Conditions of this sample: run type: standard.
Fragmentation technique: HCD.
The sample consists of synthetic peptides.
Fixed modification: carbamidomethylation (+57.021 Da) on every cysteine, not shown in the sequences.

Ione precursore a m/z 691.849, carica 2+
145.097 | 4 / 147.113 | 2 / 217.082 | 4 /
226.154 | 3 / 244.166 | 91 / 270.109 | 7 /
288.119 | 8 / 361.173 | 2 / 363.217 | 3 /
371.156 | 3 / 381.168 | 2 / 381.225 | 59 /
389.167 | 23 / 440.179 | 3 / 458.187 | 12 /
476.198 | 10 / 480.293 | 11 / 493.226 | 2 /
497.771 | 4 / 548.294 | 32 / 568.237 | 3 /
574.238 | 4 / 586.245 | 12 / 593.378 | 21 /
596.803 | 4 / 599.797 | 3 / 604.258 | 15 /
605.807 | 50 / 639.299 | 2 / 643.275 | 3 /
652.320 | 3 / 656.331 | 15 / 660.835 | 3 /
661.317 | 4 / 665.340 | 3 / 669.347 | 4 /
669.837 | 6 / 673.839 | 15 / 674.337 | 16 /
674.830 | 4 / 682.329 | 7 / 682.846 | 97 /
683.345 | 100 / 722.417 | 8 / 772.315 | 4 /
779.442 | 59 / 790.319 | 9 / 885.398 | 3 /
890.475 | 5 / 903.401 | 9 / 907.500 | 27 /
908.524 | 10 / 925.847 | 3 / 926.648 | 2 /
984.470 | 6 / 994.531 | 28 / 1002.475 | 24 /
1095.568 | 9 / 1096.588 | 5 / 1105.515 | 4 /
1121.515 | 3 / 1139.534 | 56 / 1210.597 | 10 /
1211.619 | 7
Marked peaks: 683.345 = p-H2O++ isotope | 682.846 = p-H2O++ | 244.166 = y(2)+ | 381.225 = y(3)+ | 779.442 = y(7)+ | 1139.534 = b(11)+ | 605.807 = y(11)++ | 548.294 = y(10)++ | 994.531 = y(9)+ | 907.500 = y(8)+ | 1002.475 = b(10)+ | 389.167 = b(4)+ | 593.378 = y(5)+ | 656.331 = y(12)++ | 604.258 = b(6)+ | 458.187 = b(5)-H2O+ | 586.245 = b(6)-H2O+ | 480.293 = y(4)+ | 1210.597 = y(11)+ | 476.198 = b(5)+ | 790.319 = b(8)+ | 903.401 = b(9)+ | 722.417 = y(6)+ | 288.119 = b(3)+ | 270.109 = b(3)-H2O+ | 984.470 = b(10)-H2O+ | 890.475 = y(8)-NH3+ | 596.803 = y(11)-H2O++ | 145.097 = a(2)+ | 497.771 = y(9)++ | 217.082 = internal TD | 772.315 = b(8)-H2O+ | 363.217 = y(3)-H2O+ | 371.156 = b(4)-H2O+ | 643.275 = b(7)-H2O+ | 226.154 = y(2)-H2O+ | 1121.515 = b(11)-H2O+ | 885.398 = b(9)-H2O+ | 361.173 = a(4)+ | 147.113 = y(1)+
Matches: {"ATDTSQGELVHPK": "very high, 99%"}
Mods: none | Molecular formula: C58H95N17O22